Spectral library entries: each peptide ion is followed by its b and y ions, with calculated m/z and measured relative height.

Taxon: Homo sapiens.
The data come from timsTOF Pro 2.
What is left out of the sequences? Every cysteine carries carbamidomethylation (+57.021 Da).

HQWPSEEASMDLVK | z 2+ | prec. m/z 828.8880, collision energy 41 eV
266.125 333 b2
359.265 816 y3
452.204 999 b3
692.365 482 y6
763.402 231 y7
765.331 340 b6
965.411 194 b8
1021.487 255 y9
1052.443 333 b9
1108.519 251 y10
1183.484 302 b10
1205.572 330 y11
1298.511 323 b11
1391.651 462 y12
1519.710 204 y13

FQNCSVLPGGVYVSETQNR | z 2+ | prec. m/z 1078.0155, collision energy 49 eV
276.134 330 b2
289.162 459 y2
390.177 742 b3
518.268 360 y4
550.208 595 b4
637.240 639 b5
647.311 330 y5
734.343 283 y6
736.308 999 b6
833.411 452 y7
849.392 816 b7
946.445 334 b8
996.474 411 y8
1003.467 84 b9
1060.488 140 b10
1095.543 261 y9
1152.564 283 y10
1159.556 88 b11
1209.586 220 y11
1306.639 408 y12
1419.723 349 y13
1518.791 239 y14

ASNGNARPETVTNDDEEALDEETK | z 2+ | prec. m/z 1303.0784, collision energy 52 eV
377.203 927 y3
506.246 941 y4
621.273 739 y5
805.394 854 y7
934.436 572 y8
1178.506 999 y10
1542.678 463 b15
1671.720 434 b16

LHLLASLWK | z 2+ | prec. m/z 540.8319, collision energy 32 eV
251.150 570 b2
364.234 999 b3
548.355 788 b5
604.345 373 y5
635.388 422 b6
748.472 450 b7
830.513 500 y7
967.572 401 y8

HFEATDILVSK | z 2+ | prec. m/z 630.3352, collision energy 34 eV
234.145 153 y2
285.135 312 b2
333.213 152 y3
414.177 249 b3
446.297 136 y4
485.214 215 b4
559.381 88 y5
586.262 81 b5
674.408 75 y6
701.289 999 b6
775.456 56 y7
814.373 607 b7
846.493 146 y8
927.457 509 b8
975.536 309 y9
1026.526 308 b9
1113.557 77 b10
1122.604 169 y10

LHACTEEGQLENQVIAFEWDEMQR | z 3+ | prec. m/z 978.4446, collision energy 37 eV
434.218 312 y3
563.261 156 y4
570.261 664 b10^2+
570.743 472 y8^2+
678.288 215 y5
755.833 628 b13^2+
805.367 999 b14^2+
841.351 367 b7
861.909 472 b15^2+
864.367 215 y6
897.428 632 b16^2+
897.909 335 y14^2+
898.372 293 b8
970.962 532 b17^2+
993.409 165 y7
1026.431 605 b9
1035.484 330 b18^2+
1111.513 412 y18^2+
1139.515 312 b10
1140.478 247 y8
1211.515 82 y9
1316.078 275 b22^2+
1324.599 275 y10

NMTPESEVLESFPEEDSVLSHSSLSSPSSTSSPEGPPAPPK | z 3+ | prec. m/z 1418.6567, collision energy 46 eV
341.218 410 y3
444.191 959 b4
663.382 503 y7
789.308 602 b7
888.377 681 b8
889.478 463 y9
1001.461 79 b9
1217.535 298 b11
1435.706 999 y15

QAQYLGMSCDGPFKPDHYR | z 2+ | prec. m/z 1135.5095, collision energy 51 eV
475.241 717 y3
491.225 785 b4
590.268 999 y4
604.309 778 b5
661.330 877 b6
687.321 640 y5
1116.558 557 y9
1154.460 458 b10
1478.648 420 y12